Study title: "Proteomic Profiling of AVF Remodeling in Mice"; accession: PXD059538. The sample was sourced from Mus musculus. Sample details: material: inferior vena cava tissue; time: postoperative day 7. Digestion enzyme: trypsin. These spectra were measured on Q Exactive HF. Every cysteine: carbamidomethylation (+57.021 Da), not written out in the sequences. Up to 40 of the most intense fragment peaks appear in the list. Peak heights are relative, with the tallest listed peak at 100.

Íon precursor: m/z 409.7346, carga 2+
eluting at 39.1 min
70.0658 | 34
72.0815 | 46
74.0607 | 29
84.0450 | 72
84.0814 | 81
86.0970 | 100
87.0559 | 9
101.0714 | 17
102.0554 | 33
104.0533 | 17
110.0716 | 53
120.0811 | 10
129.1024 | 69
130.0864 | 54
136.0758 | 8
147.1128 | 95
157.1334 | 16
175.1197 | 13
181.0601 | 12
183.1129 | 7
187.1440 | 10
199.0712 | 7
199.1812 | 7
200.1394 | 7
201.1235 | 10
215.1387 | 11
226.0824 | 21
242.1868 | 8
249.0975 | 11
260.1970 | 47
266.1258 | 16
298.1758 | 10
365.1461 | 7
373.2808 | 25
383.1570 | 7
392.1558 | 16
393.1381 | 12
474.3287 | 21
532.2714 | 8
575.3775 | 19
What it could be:
  ENTTLLK (99%)
Calculated mass: 817.4545 Da | Share of listed intensity explained: 65% | Cleavages seen: 5 of 6 | Observed mass: 817.455 Da
What each peak is: y1 at 147.1128 | y2 at 260.1970 | y3 at 373.2808 | y4 at 474.3287 | y5 at 575.3775 | y1-H2O at 129.1024 | y1-NH3 at 130.0864 | y2-H2O at 242.1868 | b2-H2O at 226.0824 | a1 at 102.0554 | immonium T at 74.0607 | immonium E-H2O at 84.0450 | immonium K-NH3 at 84.0814 | immonium L/I at 86.0970 | immonium N at 87.0559